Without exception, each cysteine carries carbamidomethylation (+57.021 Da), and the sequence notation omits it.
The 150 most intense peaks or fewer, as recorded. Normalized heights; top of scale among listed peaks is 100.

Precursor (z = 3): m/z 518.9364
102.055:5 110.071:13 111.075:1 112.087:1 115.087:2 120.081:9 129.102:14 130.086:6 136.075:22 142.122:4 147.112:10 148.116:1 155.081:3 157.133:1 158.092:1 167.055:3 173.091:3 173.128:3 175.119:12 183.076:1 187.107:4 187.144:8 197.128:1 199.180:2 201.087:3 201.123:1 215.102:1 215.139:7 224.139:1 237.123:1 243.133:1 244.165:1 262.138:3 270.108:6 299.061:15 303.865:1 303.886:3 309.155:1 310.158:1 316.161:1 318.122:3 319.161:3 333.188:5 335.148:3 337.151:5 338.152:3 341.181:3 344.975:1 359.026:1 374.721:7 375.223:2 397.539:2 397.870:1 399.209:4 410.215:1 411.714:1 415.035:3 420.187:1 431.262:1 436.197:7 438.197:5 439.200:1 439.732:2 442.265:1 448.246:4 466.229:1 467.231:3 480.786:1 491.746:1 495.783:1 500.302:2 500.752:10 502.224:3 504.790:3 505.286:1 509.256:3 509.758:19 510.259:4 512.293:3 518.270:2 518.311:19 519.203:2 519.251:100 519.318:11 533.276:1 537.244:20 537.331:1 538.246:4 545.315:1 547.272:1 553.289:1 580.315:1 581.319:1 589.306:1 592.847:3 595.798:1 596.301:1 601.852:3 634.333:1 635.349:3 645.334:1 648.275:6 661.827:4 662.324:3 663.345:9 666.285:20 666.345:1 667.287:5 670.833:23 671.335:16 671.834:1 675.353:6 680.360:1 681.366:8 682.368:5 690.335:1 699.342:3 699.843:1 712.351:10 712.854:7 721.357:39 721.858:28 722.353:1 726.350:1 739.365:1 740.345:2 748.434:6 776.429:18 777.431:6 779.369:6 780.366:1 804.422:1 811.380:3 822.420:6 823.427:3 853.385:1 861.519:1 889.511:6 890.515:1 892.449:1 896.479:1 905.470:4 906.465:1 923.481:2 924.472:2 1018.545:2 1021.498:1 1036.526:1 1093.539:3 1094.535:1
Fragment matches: 175.119 = y1 +R | 335.148 = y2 +C | 436.197 = y3 +T | 537.244 = y4 +T | 666.285 = y5 +E | 779.369 = y6 +L | 892.449 = y7 +L | 1021.498 = y8 +E | 589.306 = y9^2+ +R | 670.833 = y10^2+ +Y | 721.357 = y11^2+ +T | 215.139 = b2 +IT | 663.345 = b5 +YRE | 776.429 = b6 +L | 889.511 = b7 +L | 1018.545 = b8 +E | 158.092 = y1-NH3 | 318.122 = y2-NH3 | 648.275 = y5-H2O | 661.827 = y10-H2O^2+ | 712.351 = y11-H2O^2+ | 197.128 = b2-H2O | 645.334 = b5-H2O | 187.144 = a2 | 635.349 = a5 | 748.434 = a6 | 861.519 = a7 | 243.133 = EL internal | 102.055 = imm(E) | 112.087 = imm(R-NH3) | 136.075 = imm(Y) | 538.246 = y4 isotope | 662.324 = y10-H2O^2+ isotope | 667.287 = y5 isotope | 671.335 = y10^2+ isotope | 671.834 = y10^2+ 2nd isotope | 712.854 = y11-H2O^2+ isotope | 721.858 = y11^2+ isotope | 777.431 = b6 isotope | 780.366 = y6 isotope | 890.515 = b7 isotope
Suggested sequence: ITYRELLETTCR
Reliability: confident, 99%
Next best: nothing close
Modifications: only the fixed ones | Formula: C66H111N19O22S | Theoretical neutral mass: 1553.7872 Da | Share of listed intensity explained: 42% | Bond coverage: 11 of 11 | Protein: Acetyl-coenzyme A synthetase 2-like, mitochondrial (ACSS1, Q9NUB1) | Location: 141-152 | Protein's organism: Homo sapiens | Order taken from the database: none

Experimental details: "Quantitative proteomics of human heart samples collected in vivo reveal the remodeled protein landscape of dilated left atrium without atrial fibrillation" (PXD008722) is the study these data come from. The material is from Homo sapiens. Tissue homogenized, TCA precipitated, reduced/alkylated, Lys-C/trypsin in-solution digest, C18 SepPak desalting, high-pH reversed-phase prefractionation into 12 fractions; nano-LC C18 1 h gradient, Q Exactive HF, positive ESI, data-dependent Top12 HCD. Sample details: material: right atrium biopsy; clinical group: mitral valve regurgitation; fraction: 1. Proteolysis: trypsin. Spectra were acquired by HCD fragmentation.